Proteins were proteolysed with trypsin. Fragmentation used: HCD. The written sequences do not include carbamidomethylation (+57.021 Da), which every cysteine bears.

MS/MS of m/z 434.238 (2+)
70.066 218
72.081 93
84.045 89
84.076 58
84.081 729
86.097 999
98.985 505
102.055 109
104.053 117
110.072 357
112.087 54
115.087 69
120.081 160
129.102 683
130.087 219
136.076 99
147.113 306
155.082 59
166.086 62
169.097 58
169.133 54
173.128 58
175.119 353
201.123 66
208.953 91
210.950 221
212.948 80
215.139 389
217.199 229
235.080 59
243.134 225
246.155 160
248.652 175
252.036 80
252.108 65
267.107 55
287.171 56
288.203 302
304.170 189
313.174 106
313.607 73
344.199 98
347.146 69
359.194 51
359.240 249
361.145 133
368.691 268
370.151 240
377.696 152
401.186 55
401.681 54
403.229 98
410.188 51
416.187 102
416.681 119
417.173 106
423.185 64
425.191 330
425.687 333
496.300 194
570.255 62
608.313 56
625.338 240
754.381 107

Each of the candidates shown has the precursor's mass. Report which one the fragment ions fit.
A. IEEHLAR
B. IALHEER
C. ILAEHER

Option A: IEEHLAR. For the b and y ions, the match counts are 10 for A, 4 for B and 4 for C.

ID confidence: confident
Fragment assignments: imm(E-H2O) (84.045); imm(L/I) (86.097); imm(E) (102.055); imm(H) (110.072); imm(R-NH3) (112.087); y1 (175.119); a2 (215.139); b2 (243.134); y2 (246.155); y4++ (248.652); y5-H2O++ (304.170); y5++ (313.174); y3 (359.240); y6-H2O++ (368.691); y6++ (377.696); y4 (496.300); y5-NH3 (608.313); y5 (625.338); y6 (754.381)